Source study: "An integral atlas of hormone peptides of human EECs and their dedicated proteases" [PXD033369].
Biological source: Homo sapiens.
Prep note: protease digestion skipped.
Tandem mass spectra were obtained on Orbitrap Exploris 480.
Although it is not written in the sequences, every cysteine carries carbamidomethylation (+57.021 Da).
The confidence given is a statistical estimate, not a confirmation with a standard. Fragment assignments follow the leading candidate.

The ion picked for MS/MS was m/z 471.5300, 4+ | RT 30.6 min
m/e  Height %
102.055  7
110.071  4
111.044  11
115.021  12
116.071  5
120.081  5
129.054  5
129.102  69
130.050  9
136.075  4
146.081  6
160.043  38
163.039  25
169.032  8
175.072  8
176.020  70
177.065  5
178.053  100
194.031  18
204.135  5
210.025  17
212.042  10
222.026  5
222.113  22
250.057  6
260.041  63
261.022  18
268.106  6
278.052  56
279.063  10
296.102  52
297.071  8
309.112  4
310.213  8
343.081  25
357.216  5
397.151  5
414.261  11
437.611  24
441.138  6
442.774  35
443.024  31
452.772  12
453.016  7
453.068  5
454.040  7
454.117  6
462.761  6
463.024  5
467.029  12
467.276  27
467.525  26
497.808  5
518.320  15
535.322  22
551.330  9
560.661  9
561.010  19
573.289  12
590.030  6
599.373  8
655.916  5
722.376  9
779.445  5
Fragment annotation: 204.14: y2 +KG; 414.26: y7++; 535.32: y9++ +LE; 357.22: y9+++; 599.37: y10++ +K; 655.92: y11++ +L; 437.61: y11+++; 518.32: y13+++ +IE; 561.01: y14+++ +K; 590.03: y15+++ +S; 442.77: y15++++; 573.29: b5; 560.66: b14+++; 175.07: a2; 467.03: parent-H2O++++; 467.28: parent-NH3++++; 102.06: imm E; 443.02: y15++++ M+1; 467.53: parent-NH3++++ M+1
Peptide call: DSKIELKLEKREPLKG - almost certain
Modifications: none
Molecular formula: C83H147N23O26
Error: +1.1 ppm
Backbone bonds with an ion: 8 of 15
Protein: Lamina-associated polypeptide 2, isoforms beta/gamma (TMPO, P42167)
Protein positions: 189-204
Species: Homo sapiens
Residues the ladder does not order: I4-E5, L8-E9, K10-L14, K15-G16